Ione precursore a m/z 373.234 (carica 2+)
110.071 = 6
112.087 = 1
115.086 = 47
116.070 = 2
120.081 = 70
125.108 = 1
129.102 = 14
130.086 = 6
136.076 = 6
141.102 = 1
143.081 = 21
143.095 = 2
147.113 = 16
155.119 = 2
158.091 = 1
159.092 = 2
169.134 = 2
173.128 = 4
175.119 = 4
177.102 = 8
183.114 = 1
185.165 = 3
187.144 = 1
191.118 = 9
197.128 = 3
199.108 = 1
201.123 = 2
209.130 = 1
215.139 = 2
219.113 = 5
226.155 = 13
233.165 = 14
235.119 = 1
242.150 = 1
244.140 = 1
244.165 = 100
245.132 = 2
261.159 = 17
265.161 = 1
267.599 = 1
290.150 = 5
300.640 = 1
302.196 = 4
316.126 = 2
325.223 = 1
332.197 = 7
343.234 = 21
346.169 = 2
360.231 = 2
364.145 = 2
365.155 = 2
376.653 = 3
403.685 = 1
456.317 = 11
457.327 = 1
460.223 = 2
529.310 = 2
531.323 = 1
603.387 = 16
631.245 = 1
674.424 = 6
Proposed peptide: AAFLVPK (prob. 99%)
Formula: C37H60N8O8; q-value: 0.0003; Source protein: RAB3 GTPase activating protein subunit 2 (Rab3gap2, E9QKE4); Location: 96-102; Residues the ladder does not order: none
Assigned peaks:
* 147.113 = y1
* 244.165 = y2
* 343.234 = y3
* 456.317 = y4
* 603.387 = y5
* 302.196 = y5²⁺
* 674.424 = y6
* 143.081 = b2
* 290.150 = b3
* 129.102 = y1-H2O
* 130.086 = y1-NH3
* 226.155 = y2-H2O
* 325.223 = y3-H2O
* 115.086 = a2
* 169.134 = int(VP-CO)
* 191.118 = int(AF-CO)
* 197.128 = int(VP)
* 219.113 = int(AF)
* 233.165 = int(FL-CO)
* 261.159 = int(FL)
* 332.197 = int(AFL)
* 360.231 = int(FLV)
* 120.081 = imm. F

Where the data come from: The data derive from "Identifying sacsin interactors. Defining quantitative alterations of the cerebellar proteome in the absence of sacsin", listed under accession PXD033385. Species listed for the study: Homo sapiens and Mus musculus. Experimental condition: strain: C57BL/6; material: cerebellum; genotype: wild type; extract: whole tissue lysate (8 M urea); method: Orbitrap Exploris 480. Digestion was done with trypsin. Fragmentation by HCD.